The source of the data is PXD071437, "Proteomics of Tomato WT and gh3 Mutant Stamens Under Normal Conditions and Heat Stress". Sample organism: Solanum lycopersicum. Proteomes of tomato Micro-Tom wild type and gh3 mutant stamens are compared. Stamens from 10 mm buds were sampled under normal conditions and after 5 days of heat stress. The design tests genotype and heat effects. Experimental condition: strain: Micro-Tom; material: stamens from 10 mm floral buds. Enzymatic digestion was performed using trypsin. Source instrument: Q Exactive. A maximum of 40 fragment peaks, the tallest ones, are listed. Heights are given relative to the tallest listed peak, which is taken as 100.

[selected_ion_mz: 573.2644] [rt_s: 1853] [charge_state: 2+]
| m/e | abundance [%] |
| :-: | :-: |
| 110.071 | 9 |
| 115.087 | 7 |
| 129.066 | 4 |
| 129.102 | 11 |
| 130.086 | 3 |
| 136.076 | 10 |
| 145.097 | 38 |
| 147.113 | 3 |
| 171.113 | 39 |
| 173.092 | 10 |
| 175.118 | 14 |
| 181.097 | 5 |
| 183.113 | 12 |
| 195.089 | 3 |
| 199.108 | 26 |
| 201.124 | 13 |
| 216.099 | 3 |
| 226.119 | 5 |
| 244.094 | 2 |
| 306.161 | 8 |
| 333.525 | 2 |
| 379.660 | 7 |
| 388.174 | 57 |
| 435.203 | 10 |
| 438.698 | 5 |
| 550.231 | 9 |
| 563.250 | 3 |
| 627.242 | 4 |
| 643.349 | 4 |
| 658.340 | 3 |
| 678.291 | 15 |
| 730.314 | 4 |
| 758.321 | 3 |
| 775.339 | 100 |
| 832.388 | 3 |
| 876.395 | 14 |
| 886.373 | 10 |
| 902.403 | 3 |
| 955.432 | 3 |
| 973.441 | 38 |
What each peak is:
y1	175.118
y2	306.161
y3	435.203
y4	550.231
y5	678.291
y6	775.339
y6²⁺	388.174
y7	876.395
y7²⁺	438.698
y8	973.441
b2	173.092
y6-NH3	758.321
y6-NH3²⁺	379.660
y8-H2O	955.432
a2	145.097
PT-CO internal	171.113
PT-H2O internal	181.097
PT internal	199.108
QD-CO internal	216.099
PQ internal	226.119
QD internal	244.094
Sequence: TAPTPQDEMR (99%)
Mods: none; Calculated mass: 1144.5183 Da; Precursor error: -3.5 ppm; Intensity explained: 79%; Cleavages seen: 8 of 9; Species: Solanum lycopersicum